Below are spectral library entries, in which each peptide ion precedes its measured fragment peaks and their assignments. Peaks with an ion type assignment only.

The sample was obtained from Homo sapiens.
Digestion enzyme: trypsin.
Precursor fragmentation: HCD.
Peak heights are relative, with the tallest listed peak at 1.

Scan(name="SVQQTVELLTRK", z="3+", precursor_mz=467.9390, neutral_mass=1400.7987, masses=np.array([129.102, 147.112, 159.112, 173.128, 187.107, 201.123, 257.124, 371.234, 404.260, 429.773, 480.297, 517.345, 535.812, 544.331, 599.349, 599.845, 608.355, 630.428, 741.462, 759.470, 858.537, 959.585]), heights=np.array([0.10, 0.05, 1.00, 0.07, 0.20, 0.05, 0.05, 0.06, 0.15, 0.05, 0.10, 0.21, 0.16, 0.07, 0.51, 0.59, 0.17, 0.21, 0.05, 0.33, 0.11, 0.17]), annotation=["y(1)-H2O+", "y(1)+", "a(2)+", "int. TV-CO", "b(2)+", "int. TV", "int. QQ", "y(6)-H2O++", "y(3)+", "y(7)++", "y(8)++", "y(4)+", "y(9)-NH3++", "y(9)++", "y(10)-H2O++", "y(10)-NH3++", "y(10)++", "y(5)+", "y(6)-H2O+", "y(6)+", "y(7)+", "y(8)+"])
Probability correct: 99%

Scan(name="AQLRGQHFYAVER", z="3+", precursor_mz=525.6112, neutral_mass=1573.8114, masses=np.array([110.072, 120.081, 136.076, 158.093, 175.119, 183.077, 200.103, 235.107, 287.135, 387.210, 387.705, 396.217, 403.229, 461.236, 469.750, 474.267, 551.284, 620.304, 626.372, 637.330, 654.367, 688.363, 763.433, 784.398, 791.426]), heights=np.array([0.42, 0.41, 0.11, 0.06, 0.39, 0.07, 0.12, 0.07, 0.09, 0.06, 0.08, 0.34, 0.09, 0.07, 0.20, 0.48, 0.09, 0.06, 0.21, 1.00, 0.39, 0.11, 0.14, 0.41, 0.33]), annotation=["immonium H", "immonium F", "immonium Y", "y(1)-NH3+", "y(1)+", "b(2)-NH3+", "b(2)+", "int. YA", "y(2)-NH3+", "b(7)-H2O++", "b(7)-NH3++", "b(7)++", "y(3)+", "y(7)++", "b(8)++", "y(4)+", "b(9)++", "y(5)-NH3+", "a(6)+", "y(5)+", "b(6)+", "y(11)++", "a(7)+", "y(6)+", "b(7)+"])
Probability correct: 99%

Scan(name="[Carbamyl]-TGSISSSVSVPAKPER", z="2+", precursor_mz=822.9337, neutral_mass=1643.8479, masses=np.array([175.119, 271.103, 289.114, 297.192, 374.204, 384.187, 401.214, 402.197, 471.219, 489.230, 558.254, 622.332, 645.282, 679.382, 697.398, 744.349, 750.900, 796.466, 813.924, 814.417, 831.389, 883.500, 930.444, 982.565, 1069.599, 1156.629, 1243.667]), heights=np.array([0.09, 0.22, 0.23, 0.07, 0.03, 0.34, 0.38, 0.31, 0.07, 0.19, 0.12, 0.13, 0.10, 0.04, 1.00, 0.19, 0.13, 0.08, 0.07, 0.20, 0.07, 0.41, 0.03, 0.17, 0.22, 0.21, 0.43]), annotation=["y(1)+", "b(3)-H2O+", "b(3)+", "int. PAK", "a(4)+", "b(4)-H2O+", "y(3)+", "b(4)+", "b(5)-H2O+", "b(5)+", "b(6)-H2O+", "y(12)++", "b(7)-H2O+", "y(6)-H2O+", "y(6)+", "b(8)-H2O+", "y(15)++", "y(7)+", "parent-H2O++", "parent-NH3++", "b(9)-H2O+", "y(8)+", "b(10)-H2O+", "y(9)+", "y(10)+", "y(11)+", "y(12)+"])
Probability correct: 99%

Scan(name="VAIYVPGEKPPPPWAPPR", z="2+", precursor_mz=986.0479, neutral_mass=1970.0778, masses=np.array([136.076, 171.113, 235.144, 263.139, 277.155, 284.125, 284.197, 348.192, 369.225, 412.219, 419.266, 447.260, 507.780, 518.335, 546.329, 713.386, 713.886, 762.920, 820.446, 844.451, 844.953, 917.500, 1014.553, 1142.645, 1328.716, 1425.765, 1524.828, 1525.829]), heights=np.array([0.05, 0.06, 0.04, 0.04, 0.06, 0.18, 0.34, 0.10, 0.12, 0.42, 0.20, 0.40, 0.05, 0.08, 0.13, 0.44, 0.45, 0.09, 0.04, 0.04, 0.05, 0.12, 0.89, 0.13, 0.06, 1.00, 0.05, 0.05]), annotation=["immonium Y", "b(2)+", "int. YV-CO", "int. YV", "int. IY", "int. PGE", "b(3)+", "int. AIY", "y(3)+", "int. PGEK", "a(4)+", "b(4)+", "y(9)++", "a(5)+", "b(5)+", "y(13)++", "y(13)++ isotope", "y(14)++", "y(7)+", "y(15)++", "y(15)++ isotope", "y(8)+", "y(9)+", "y(10)+", "y(12)+", "y(13)+", "y(14)+", "y(14)+ isotope"])
Probability correct: 99%

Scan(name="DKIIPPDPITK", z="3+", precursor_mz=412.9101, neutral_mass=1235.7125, masses=np.array([129.102, 130.086, 147.112, 183.149, 211.143, 213.086, 226.118, 229.652, 230.150, 244.128, 248.160, 284.177, 310.139, 312.191, 329.217, 335.691, 339.202, 340.189, 355.271, 357.212, 361.244, 384.218, 423.222, 442.301, 452.282, 453.270, 458.296, 470.296, 567.350, 670.375, 767.430]), heights=np.array([0.19, 0.05, 0.11, 0.16, 0.11, 0.22, 0.10, 0.21, 0.13, 0.18, 0.42, 0.05, 0.52, 0.14, 0.06, 0.06, 0.24, 0.05, 0.06, 0.42, 0.08, 0.23, 0.08, 0.18, 0.05, 0.07, 1.00, 0.96, 0.16, 0.57, 0.09]), annotation=["y(1)-H2O+", "y(1)-NH3+", "y(1)+", "int. IP-CO", "int. IP", "int. PD", "b(2)-H2O+", "y(4)++", "y(2)-H2O+", "b(2)+", "y(2)+", "b(5)++", "int. PPD", "int. PIT", "a(3)+", "y(6)++", "b(3)-H2O+", "b(3)-NH3+", "int. KII", "b(3)+", "y(3)+", "y(7)++", "int. IPPD", "a(4)+", "b(4)-H2O+", "b(4)-NH3+", "y(4)+", "b(4)+", "b(5)+", "y(6)+", "y(7)+"])
Probability correct: 99%